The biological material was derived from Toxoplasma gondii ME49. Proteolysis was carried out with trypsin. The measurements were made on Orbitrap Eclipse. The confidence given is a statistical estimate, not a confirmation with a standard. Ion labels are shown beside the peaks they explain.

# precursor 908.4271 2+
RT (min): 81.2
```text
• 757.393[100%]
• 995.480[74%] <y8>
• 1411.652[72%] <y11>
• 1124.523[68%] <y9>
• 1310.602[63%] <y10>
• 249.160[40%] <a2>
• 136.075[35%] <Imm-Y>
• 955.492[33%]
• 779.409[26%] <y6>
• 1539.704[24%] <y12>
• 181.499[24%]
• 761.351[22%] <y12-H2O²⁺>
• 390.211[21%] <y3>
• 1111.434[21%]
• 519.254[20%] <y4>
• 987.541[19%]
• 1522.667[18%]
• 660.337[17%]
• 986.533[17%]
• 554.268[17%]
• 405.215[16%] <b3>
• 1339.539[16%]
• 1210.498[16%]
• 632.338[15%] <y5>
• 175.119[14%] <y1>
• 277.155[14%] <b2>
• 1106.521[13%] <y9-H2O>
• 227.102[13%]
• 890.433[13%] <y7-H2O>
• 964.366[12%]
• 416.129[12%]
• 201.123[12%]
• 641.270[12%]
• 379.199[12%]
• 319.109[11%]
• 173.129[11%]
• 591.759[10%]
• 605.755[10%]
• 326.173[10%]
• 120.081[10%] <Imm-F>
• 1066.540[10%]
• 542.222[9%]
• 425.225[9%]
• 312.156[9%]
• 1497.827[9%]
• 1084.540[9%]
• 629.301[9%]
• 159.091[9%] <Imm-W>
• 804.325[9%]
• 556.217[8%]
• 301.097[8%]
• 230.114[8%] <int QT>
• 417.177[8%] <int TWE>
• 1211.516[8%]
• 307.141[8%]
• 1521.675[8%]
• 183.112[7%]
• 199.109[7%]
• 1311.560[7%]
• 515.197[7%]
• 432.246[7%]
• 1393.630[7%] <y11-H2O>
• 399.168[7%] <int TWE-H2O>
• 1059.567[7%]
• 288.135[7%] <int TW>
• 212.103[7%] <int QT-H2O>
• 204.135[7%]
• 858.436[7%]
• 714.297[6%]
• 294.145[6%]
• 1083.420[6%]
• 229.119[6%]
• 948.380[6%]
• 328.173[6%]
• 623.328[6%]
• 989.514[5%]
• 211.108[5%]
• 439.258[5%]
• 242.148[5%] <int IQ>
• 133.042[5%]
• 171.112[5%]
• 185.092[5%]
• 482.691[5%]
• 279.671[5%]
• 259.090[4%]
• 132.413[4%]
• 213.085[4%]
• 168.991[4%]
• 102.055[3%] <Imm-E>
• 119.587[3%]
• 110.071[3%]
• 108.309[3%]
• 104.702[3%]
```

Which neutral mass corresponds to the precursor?
The value is 1814.840 Da, the product of (m/z − 1.00728) and 2.

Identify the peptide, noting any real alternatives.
{"YIQTWESEFIESQR": "good, 90%"}
Likely co-fragmented peptide: YPNHEYC(+57.02)FVEVTVEPTPPMVEGK [z=3] - y2 204.135, y4 432.246, b5 641.270, y6 660.337, y7 757.393, y8 858.436, y9 955.492, b7 964.366, y10 1084.540, b8 1111.434, b9 1210.498, b10 1339.539